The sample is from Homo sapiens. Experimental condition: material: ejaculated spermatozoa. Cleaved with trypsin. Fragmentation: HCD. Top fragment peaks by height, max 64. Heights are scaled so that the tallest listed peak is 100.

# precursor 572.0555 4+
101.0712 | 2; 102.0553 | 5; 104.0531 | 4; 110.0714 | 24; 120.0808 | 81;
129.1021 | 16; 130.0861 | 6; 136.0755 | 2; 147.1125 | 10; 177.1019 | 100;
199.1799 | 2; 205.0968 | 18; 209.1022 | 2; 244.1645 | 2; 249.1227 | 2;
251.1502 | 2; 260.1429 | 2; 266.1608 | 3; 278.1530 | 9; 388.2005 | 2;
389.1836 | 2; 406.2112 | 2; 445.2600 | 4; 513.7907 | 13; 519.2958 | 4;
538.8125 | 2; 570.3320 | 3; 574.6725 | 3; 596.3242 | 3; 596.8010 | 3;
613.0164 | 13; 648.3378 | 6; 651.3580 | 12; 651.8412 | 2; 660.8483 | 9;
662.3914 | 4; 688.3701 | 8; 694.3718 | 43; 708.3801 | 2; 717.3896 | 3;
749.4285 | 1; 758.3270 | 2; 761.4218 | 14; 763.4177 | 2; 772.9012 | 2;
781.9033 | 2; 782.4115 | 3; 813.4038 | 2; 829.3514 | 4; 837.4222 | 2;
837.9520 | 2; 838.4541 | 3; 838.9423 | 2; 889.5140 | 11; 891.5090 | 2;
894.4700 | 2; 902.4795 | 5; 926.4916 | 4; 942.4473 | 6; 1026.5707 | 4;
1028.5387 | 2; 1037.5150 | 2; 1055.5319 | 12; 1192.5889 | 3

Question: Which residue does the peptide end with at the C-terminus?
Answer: Lysine (K)

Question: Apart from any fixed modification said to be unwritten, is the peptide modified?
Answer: No modification to report.

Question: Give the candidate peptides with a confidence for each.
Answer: GFEDDRIEALLHKIEIQMK - almost certain, 99%

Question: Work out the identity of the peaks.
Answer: 101.0712 imm Q; 102.0553 imm E; 104.0531 imm M; 110.0714 imm H; 120.0808 imm F; 129.1021 y1-H2O; 130.0861 y1-NH3; 147.1125 y1; 177.1019 a2; 205.0968 b2; 251.1502 int(LH); 260.1429 y2-H2O; 266.1608 int(HK); 278.1530 y2; 388.2005 y3-H2O; 389.1836 y3-NH3; 406.2112 y3; 445.2600 y7²⁺; 513.7907 y8²⁺; 519.2958 y4; 570.3320 y9²⁺; 574.6725 y14³⁺; 613.0164 y15³⁺; 648.3378 y5; 651.3580 y16³⁺; 662.3914 y11²⁺; 694.3718 y17³⁺; 761.4218 y6; 889.5140 y7; 1026.5707 y8

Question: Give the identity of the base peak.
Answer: The ion observed at m/z 177.1019 is a2. It represents the first 2 residues (GF), charge 1+, minus CO.

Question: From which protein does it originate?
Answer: Presequence protease, mitochondrial (PITRM1, Q5JRX3), residues 419 to 437.

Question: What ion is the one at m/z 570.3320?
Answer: You are looking at y9²⁺ at m/z 570.3320, which corresponds to the last 9 residues (LHKIEIQMK), charge 2+.